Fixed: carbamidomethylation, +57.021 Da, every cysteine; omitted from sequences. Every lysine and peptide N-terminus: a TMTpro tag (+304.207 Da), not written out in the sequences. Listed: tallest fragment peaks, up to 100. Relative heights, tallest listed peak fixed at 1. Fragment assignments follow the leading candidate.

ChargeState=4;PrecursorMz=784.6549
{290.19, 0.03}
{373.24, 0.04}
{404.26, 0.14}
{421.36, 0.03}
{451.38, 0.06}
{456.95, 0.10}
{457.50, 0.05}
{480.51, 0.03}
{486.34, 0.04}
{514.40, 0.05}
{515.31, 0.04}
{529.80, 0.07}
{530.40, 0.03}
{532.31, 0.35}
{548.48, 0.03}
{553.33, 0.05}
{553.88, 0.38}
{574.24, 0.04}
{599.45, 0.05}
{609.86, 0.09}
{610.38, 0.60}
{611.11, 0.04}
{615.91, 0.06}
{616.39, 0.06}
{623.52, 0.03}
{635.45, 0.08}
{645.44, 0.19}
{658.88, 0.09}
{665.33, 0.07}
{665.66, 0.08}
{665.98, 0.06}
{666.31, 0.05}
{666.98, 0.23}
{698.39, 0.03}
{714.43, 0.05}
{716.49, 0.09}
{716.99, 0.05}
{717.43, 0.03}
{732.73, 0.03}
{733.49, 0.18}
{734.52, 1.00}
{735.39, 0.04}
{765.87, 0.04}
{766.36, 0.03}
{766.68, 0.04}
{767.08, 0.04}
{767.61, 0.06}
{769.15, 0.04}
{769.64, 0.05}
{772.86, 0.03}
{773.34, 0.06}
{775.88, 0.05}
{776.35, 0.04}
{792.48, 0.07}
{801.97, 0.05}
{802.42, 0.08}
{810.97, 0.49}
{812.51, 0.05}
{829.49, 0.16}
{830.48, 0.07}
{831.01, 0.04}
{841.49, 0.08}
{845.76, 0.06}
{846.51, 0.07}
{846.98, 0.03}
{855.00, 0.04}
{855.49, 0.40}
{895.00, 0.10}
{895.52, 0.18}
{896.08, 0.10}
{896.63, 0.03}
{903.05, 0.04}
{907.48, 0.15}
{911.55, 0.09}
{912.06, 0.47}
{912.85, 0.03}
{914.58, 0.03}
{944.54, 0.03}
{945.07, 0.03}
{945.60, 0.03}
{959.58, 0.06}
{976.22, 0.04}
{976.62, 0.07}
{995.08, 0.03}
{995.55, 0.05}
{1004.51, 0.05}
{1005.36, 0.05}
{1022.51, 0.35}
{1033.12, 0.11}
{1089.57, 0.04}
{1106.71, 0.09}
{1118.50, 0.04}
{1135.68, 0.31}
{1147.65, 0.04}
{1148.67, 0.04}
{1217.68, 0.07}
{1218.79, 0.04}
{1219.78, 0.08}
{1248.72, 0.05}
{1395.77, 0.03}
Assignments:
451.38  y1
841.49  y4
456.95  y5^2+
658.88  y9^2+
716.49  y10^2+
553.88  y12^3+
895.00  y13^2+
944.54  y14^2+
995.08  y15^2+
812.51  b5
1147.65  b8
1248.72  b9
1148.67  b8 iso1
Proposed sequence: GFGFVTYATVEEVDAAM[+15.9949]N[+0.9840]ARPHK (confident, 98%)
PTMs: oxidation on M17 and deamidation on N18
Calculated monoisotopic mass: 3134.5992 Da
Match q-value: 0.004
Order not fixed by the main ion series: G1-V5, T6-A8, E12-V13, A15-N18, R20-H22

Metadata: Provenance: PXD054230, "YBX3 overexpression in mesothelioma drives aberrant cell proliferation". Biological source: Homo sapiens. Experimental condition: material: cultured cells; extract: OOPS interface (RNA-bound proteins); mixed conditions: mesothelioma patient-derived cell lines 7T, 8T, 13T and healthy primary control cells. The digest was prepared with trypsin. Acquisition: CID on Orbitrap Fusion Lumos. Expect fragment mass errors of up to 0.5 m/z.